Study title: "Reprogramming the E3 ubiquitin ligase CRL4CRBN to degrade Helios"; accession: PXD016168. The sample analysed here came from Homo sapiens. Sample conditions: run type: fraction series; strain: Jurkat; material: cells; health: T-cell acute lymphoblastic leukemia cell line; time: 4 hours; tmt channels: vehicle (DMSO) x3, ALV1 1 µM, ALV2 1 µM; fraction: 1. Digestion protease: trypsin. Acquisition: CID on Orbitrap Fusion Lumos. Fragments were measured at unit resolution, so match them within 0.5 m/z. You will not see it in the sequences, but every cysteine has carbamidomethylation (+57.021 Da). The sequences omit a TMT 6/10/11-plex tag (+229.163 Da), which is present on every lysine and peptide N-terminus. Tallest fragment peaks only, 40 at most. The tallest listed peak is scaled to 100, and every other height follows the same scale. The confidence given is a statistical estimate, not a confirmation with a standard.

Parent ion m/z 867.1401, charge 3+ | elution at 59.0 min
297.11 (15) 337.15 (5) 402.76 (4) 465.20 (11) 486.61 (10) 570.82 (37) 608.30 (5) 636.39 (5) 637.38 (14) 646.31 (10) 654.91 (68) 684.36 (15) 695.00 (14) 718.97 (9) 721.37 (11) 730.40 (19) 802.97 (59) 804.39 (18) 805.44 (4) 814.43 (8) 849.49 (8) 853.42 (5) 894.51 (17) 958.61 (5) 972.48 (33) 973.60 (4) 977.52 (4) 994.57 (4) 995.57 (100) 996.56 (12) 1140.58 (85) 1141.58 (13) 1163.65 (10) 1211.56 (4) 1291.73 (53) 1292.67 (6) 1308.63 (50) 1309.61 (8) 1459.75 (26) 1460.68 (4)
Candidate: QQPTPLTPAQPAPAPAPATTTGTR
Estimated confidence: 90%
Other contenders: none
Formula: C111[13C]4H188N31[15N]O36 | Calculated mass: 2598.3969 Da | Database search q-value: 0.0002 | Neutral mass: 2598.398 Da | Stretches of unproven order: Q1-T4, P5-L6, P8-A9, P13-A14, P15-A16, P17-A18, T19-R24
Peak annotations: 402.76 [y_8++], 486.61 [y_10++], 570.82 [y_12++], 636.39 [y_6], 654.91 [y_14++], 684.36 [b_4], 695.00 [b_11++], 718.97 [y_15++], 721.37 [b_12-H2O++], 730.40 [b_12++], 802.97 [y_17++], 804.39 [y_8], 814.43 [b_14++], 853.42 [y_18++], 894.51 [b_6], 958.61 [y_20++], 972.48 [y_10], 977.52 [b_7-H2O], 995.57 [b_7], 996.56 [b_7 isotope], 1140.58 [y_12], 1141.58 [y_12 isotope], 1163.65 [b_9], 1211.56 [y_13], 1291.73 [b_10], 1292.67 [b_10 isotope], 1308.63 [y_14], 1309.61 [y_14 isotope], 1459.75 [b_12], 1460.68 [b_12 isotope]